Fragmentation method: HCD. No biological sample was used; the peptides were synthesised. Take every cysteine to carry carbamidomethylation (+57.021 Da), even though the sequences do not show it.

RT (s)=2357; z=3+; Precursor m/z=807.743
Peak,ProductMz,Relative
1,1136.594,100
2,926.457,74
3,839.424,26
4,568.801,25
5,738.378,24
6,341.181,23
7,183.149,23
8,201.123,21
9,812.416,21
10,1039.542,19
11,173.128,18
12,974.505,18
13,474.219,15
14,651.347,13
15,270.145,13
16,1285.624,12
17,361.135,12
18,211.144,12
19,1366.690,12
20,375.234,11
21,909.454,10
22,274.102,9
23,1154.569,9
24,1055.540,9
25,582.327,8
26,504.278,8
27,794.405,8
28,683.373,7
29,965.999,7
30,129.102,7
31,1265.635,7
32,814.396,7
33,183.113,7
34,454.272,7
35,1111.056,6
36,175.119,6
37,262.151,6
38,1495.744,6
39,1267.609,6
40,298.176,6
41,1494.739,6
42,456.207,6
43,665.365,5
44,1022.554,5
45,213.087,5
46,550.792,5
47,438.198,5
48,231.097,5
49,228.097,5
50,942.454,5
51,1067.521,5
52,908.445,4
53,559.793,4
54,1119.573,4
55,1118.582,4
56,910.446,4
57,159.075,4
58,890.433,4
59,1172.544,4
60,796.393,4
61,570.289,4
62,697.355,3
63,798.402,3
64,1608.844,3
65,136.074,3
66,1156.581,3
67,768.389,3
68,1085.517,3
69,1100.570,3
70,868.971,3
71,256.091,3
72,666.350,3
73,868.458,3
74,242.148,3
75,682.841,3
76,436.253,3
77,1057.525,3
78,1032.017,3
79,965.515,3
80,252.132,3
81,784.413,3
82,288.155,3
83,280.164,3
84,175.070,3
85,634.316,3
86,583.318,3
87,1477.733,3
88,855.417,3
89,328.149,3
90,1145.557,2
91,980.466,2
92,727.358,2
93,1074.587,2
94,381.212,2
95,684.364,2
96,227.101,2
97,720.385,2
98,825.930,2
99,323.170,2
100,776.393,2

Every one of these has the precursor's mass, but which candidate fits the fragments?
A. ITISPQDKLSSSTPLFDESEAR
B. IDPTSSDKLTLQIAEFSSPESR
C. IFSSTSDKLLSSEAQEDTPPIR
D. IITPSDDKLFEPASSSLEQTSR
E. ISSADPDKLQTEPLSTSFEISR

E; ISSADPDKLQTEPLSTSFEISR.

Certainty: firm, 99%
Matched peaks:
* 159.075 = int SA
* 173.128 = a2+
* 175.070 = int SS
* 175.119 = y1+
* 183.113 = b2-H2O+
* 183.149 = int PL-CO
* 201.123 = b2+
* 211.144 = int PL
* 213.087 = int DP
* 227.101 = int EP
* 231.097 = int TE
* 242.148 = int LQ
* 256.091 = int SAD-H2O
* 262.151 = y2+
* 270.145 = b3-H2O+
* 274.102 = int SAD
* 280.164 = int PLS-H2O
* 288.155 = b3+
* 298.176 = int PLS
* 328.149 = int TEP
* 341.181 = b4-H2O+
* 361.135 = int SSAD
* 375.234 = y3+
* 456.207 = b5-H2O+
* 474.219 = b5+
* 504.278 = y4+
* 559.793 = y10-H2O++
* 568.801 = y10++
* 582.327 = int PDKLQ
* 634.316 = y5-NH3+
* 651.347 = y5+
* 682.841 = b13-H2O++
* 683.373 = int PDKLQT
* 738.378 = y6+
* 814.396 = b8+
* 839.424 = y7+
* 868.458 = y15++
* 908.445 = y8-H2O+
* 910.446 = b9-NH3+
* 926.457 = y8+
* 965.999 = y17-NH3++
* 974.505 = y17++
* 1032.017 = y18++
* 1039.542 = y9+
* 1055.540 = b10+
* 1111.056 = y20++
* 1118.582 = y10-H2O+
* 1119.573 = y10-NH3+
* 1136.594 = y10+
* 1145.557 = y21-H2O++
* 1154.569 = y21++
* 1156.581 = b11+
* 1265.635 = y11+
* 1267.609 = b12-H2O+
* 1285.624 = b12+
* 1366.690 = y12+
* 1494.739 = y13+
* 1495.744 = y13+ isotope